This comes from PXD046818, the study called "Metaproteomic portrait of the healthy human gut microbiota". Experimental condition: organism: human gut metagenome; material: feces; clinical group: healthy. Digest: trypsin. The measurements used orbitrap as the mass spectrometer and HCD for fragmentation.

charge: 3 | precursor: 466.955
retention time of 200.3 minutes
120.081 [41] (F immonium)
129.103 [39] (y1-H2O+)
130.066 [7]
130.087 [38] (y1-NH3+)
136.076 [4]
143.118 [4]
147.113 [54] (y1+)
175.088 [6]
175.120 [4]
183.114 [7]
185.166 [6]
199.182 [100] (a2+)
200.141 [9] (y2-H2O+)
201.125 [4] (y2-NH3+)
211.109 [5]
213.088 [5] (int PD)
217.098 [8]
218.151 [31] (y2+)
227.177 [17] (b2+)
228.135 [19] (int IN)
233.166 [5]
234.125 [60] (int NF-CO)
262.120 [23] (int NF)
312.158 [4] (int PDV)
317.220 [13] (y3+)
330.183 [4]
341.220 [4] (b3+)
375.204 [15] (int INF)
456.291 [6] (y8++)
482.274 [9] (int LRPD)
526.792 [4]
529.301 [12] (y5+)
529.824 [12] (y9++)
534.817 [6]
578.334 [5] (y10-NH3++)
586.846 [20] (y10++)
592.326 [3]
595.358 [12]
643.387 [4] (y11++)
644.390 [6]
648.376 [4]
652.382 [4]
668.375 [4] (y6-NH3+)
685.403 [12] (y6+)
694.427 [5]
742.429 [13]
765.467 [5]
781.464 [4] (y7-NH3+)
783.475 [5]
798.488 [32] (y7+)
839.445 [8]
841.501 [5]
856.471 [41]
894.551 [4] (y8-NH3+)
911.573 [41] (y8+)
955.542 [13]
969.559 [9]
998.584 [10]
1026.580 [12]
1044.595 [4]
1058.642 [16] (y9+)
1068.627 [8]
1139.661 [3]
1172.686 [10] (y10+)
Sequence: LINFLLRPDVAK (99%)
Modifications: none
Elemental formula: C66H111N17O16
Backbone bonds with an ion: 10 of 11
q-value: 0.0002
Precursor neutral mass: 1397.843 Da
Stretches of unproven order: P8-D9